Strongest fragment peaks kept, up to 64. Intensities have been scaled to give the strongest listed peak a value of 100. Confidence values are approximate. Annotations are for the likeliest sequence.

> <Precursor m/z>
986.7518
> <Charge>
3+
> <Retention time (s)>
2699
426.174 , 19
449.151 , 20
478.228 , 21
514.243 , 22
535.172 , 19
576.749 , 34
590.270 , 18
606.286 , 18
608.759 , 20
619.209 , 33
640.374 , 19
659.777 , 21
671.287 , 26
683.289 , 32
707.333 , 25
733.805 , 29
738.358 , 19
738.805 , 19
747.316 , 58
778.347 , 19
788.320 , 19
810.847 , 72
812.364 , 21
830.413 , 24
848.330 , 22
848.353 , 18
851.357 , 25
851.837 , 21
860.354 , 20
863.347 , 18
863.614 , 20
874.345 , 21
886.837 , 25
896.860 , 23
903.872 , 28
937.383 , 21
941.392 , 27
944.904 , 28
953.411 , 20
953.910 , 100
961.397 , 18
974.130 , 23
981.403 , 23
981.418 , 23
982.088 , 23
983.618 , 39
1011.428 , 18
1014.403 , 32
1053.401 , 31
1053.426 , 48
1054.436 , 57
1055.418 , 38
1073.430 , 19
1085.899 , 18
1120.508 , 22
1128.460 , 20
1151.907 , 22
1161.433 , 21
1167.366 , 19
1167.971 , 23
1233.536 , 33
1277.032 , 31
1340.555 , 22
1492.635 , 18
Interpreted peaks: y4 at 478.228; y5 +Q at 606.286; y6 +T at 707.333; y9 +DC[Carbamidomethyl]A at 1053.426; y10(2+) +V at 576.749; y13(2+) +QDA at 733.805; b6 at 640.374; b11 at 1233.536; b13 +MQ at 1492.635; b14(2+) +Q at 810.847; b16(2+) +DA at 903.872; b17(2+) +V at 953.411; b11-NH3(2+) at 608.759; b17-NH3(2+) at 944.904; b21-H2O(2+) at 1167.971; y9 iso1 at 1054.436
Ranking:
- AVIK[Carbamyl]NADM[Oxidation]SEDMQQDAVDC[Carbamidomethyl]ATQAMEK - 0.25
- [Carbamyl]-AVIKNADM[Oxidation]SEDMQQDAVDC[Carbamidomethyl]ATQAMEK - 0.10
- none of these - 0.65
Same sequence; the site is what is uncertain.

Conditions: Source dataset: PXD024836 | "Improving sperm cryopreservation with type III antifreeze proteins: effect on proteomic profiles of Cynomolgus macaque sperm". Sample details: organism: Macaca fascicularis; material: sperm. The protease used was trypsin. Data acquired on timsTOF Pro.